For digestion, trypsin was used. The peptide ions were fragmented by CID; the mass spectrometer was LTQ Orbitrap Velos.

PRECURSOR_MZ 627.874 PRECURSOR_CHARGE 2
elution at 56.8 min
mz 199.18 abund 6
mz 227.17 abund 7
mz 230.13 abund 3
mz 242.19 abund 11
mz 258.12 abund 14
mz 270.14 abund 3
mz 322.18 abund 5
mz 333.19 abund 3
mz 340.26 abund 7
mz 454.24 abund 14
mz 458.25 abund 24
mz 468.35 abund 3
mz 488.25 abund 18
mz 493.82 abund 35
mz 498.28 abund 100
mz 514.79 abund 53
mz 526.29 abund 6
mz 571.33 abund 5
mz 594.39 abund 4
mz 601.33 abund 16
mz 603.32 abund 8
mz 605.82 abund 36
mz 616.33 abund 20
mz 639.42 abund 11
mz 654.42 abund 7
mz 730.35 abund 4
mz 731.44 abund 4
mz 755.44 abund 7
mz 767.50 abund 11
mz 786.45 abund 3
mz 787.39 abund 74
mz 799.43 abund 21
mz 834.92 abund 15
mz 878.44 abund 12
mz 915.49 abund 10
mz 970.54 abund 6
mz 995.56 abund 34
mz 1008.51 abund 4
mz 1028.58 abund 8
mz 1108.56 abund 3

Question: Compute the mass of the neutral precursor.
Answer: 1253.733 Da [(m/z − 1.00728) × 2].

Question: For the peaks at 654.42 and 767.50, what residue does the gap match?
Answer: With a residue mass of 113.08, leucine or isoleucine (L/I) matches the gap of 113.08.

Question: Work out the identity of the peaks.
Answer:
199.18: a2
227.17: b2
340.26: b3
458.25: y8^2
468.35: b4
488.25: y4
514.79: y9^2
571.33: y10^2
601.33: y5
654.42: b6
767.50: b7
787.39: y7
915.49: y8
1028.58: y9

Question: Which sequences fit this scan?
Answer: LILKGELPSER, probability 99%

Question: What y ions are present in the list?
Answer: y4, y5, y7, y8, y9 and y10.

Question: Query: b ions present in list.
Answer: b2, b3, b4, b6 and b7.

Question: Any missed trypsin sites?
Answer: The missed-cleavage count is 1, with no cut after K4.

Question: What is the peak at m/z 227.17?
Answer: m/z 227.17 is labelled b2, which refers to the first 2 residues (LI), charge 1+.